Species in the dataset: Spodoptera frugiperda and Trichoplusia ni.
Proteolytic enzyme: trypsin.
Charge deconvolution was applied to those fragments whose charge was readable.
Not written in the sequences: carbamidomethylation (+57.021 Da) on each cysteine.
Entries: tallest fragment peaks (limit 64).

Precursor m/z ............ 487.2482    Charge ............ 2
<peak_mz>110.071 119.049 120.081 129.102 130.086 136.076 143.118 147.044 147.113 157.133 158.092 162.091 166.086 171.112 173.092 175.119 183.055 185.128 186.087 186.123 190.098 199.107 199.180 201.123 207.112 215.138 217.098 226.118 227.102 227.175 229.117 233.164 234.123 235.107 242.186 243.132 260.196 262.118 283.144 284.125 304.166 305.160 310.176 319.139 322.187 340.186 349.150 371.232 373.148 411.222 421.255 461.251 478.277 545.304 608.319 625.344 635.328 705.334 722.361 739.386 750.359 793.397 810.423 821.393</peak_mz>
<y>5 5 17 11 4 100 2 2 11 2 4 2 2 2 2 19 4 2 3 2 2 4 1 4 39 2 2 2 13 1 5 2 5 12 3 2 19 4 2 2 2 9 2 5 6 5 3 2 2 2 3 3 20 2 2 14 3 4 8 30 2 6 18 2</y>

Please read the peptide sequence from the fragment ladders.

Precursor record: m/z 487.2482 | charge 2+ | neutral mass 972.482 Da.

We read the y series from the C-terminus, starting from water plus a proton (19.018):
y1 175.119: +156.101 = R
y2 322.187: +147.068 = F
y3 421.255: +99.068 = V
y4 478.277: +57.022 = G
y5 625.344: +147.067 = F
y6 739.386: +114.042 = N
y7 810.423: +71.037 = A
Subtract the last y ion from the whole peptide (MH+): 163.07 = Y

From a start of one proton (1.007), the b ions read from the N-terminal end:
b2 235.107: +234.100 = a gap that may be A + Y, or F + S, or H + P (this step gives no order)
b3 349.150: +114.043 = N

Sequence matched: YANFGVFR (theoretical mass 972.482 Da).

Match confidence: confident
Assignments: 175.119 y1 | 322.187 y2 | 421.255 y3 | 478.277 y4 | 625.344 y5 | 739.386 y6 | 810.423 y7 | 235.107 b2 | 349.150 b3 | 158.092 y1-NH3 | 305.160 y2-NH3 | 461.251 y4-NH3 | 608.319 y5-NH3 | 722.361 y6-NH3 | 793.397 y7-NH3 | 217.098 b2-H2O | 207.112 a2 | 186.087 internal AN | 234.123 internal NF-CO | 262.118 internal NF | 304.166 internal FGV | 319.139 internal NFG | 120.081 Imm-F | 136.076 Imm-Y